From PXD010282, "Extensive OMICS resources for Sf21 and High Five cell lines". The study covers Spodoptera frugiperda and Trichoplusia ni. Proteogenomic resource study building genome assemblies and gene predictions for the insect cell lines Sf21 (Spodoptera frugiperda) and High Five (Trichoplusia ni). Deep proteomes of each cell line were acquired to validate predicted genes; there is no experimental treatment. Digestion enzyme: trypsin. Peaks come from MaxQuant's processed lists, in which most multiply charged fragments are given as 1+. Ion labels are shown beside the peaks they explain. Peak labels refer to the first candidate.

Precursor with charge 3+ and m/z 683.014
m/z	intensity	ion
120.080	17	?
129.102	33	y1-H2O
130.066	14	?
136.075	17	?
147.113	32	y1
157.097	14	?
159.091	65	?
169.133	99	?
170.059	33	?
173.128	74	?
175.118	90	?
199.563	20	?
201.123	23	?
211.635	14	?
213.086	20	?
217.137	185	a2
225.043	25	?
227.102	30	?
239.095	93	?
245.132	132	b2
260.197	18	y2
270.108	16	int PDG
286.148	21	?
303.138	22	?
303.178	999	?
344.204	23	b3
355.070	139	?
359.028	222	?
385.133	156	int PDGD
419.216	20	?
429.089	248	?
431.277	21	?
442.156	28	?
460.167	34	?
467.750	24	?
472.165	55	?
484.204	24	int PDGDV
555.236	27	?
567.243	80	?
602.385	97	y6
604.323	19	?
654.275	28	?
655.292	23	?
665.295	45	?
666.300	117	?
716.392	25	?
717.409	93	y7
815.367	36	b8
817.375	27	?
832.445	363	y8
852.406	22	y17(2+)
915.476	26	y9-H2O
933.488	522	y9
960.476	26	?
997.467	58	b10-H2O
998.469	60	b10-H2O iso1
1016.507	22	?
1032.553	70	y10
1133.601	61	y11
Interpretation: LMVSPDGDVTVTN(deam)DGATILK
Match probability: 0.99
Molecular formula: C87H147N21O33S; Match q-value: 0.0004; Neutral mass: 2046.020 Da; Order taken from the database: L1-M2, S4-D8, G15-I18